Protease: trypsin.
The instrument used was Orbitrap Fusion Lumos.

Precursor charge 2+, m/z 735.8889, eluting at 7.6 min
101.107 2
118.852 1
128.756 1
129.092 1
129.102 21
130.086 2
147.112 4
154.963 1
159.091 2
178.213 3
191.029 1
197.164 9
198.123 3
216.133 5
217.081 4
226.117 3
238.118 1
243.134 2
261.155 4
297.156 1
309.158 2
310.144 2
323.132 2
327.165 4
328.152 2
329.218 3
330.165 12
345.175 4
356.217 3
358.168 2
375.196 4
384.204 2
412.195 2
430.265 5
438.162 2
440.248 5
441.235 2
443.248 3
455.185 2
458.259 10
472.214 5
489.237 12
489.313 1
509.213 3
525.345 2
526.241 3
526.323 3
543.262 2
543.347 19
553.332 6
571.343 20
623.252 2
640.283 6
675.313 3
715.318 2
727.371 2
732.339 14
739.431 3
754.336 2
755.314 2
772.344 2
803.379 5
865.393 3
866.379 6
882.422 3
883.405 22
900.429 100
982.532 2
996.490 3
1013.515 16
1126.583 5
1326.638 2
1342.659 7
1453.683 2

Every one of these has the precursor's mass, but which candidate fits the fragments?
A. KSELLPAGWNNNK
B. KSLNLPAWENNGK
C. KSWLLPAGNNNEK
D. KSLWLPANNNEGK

A
b and y ions with a match: 17 for A, 4 for B, 4 for C and 5 for D.

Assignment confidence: confident, 99%
Identified fragments: 900.429 [y8] | 883.405 [y8-NH3] | 129.102 [y1-H2O] | 571.343 [b5] | 543.347 [a5] | 1013.515 [y9] | 732.339 [y6] | 489.237 [y4] | 330.165 [SEL internal] | 458.259 [b4] | 1342.659 [y12] | 640.283 [PAGWNN internal] | 553.332 [b5-H2O] | 1126.583 [y10] | 803.379 [y7] | 216.133 [b2] | 430.265 [a4] | 440.248 [b4-H2O] | 472.214 [y4-NH3] | 261.155 [y2] | 217.081 [SE internal] | 375.196 [y3] | 345.175 [b3] | 327.165 [b3-H2O] | 147.112 [y1] | 198.123 [b2-H2O] | 675.313 [y5] | 739.431 [b7] | 526.241 [PAGWN internal] | 226.117 [PAG internal] | 443.248 [SELL internal] | 356.217 [ELL internal] | 996.490 [y9-NH3] | 982.532 [b9] | 358.168 [y3-NH3] | 441.235 [b4-NH3] | 243.134 [EL internal] | 328.152 [b3-NH3] | 412.195 [PAGW internal] | 130.086 [y1-NH3] | 715.318 [y6-NH3] | 159.091 [imm W] | 727.371 [p-NH3^2] | 101.107 [a1]